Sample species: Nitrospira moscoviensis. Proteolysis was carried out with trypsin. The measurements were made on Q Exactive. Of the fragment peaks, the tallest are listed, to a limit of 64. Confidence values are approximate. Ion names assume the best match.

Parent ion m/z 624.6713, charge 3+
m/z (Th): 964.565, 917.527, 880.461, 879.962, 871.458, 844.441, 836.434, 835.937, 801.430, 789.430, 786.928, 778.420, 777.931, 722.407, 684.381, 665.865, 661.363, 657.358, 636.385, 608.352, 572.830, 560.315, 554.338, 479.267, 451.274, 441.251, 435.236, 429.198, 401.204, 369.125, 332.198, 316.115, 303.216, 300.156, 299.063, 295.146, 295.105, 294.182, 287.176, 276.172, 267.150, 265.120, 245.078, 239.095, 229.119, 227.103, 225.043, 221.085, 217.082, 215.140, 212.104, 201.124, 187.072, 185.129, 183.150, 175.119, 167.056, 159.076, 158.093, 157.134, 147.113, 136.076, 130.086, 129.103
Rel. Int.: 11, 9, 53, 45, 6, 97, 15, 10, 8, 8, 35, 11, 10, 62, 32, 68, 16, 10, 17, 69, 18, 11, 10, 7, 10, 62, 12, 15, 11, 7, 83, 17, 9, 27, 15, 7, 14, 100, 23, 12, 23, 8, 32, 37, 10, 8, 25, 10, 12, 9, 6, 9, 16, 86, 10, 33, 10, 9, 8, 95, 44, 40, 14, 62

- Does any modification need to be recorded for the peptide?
  No modifications to list.

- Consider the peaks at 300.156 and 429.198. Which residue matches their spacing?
  The separation is 129.042, consistent with glutamate (E) at residue mass 129.043.

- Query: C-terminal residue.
  R (arginine).

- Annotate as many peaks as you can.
  175.119 [y1], 560.315 [y6], 661.363 [y7], 789.430 [y8], 917.527 [y9], 572.830 [y11^2], 608.352 [y12^2], 665.865 [y13^2], 722.407 [y14^2], 786.928 [y15^2], 844.441 [y16^2], 879.962 [y17^2], 185.129 [b2], 300.156 [b3], 429.198 [b4], 158.093 [y1-NH3], 657.358 [y13-NH3^2], 778.420 [y15-NH3^2], 157.134 [a2], 401.204 [a4], 159.076 [int TG], 187.072 [int AD], 201.124 [int LS], 217.082 [int DE-CO], 229.119 [int LD], 245.078 [int DE], 316.115 [int ADE], 880.461 [y17^2 iso1]

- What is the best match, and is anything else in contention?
  LADELDAARKQTGALSGR (99%)

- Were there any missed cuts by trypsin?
  Count: 2. Location: after R9 and K10.

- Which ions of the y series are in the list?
  y1, y6, y7, y8, y9, y11, y12, y13, y14, y15, y16 and y17.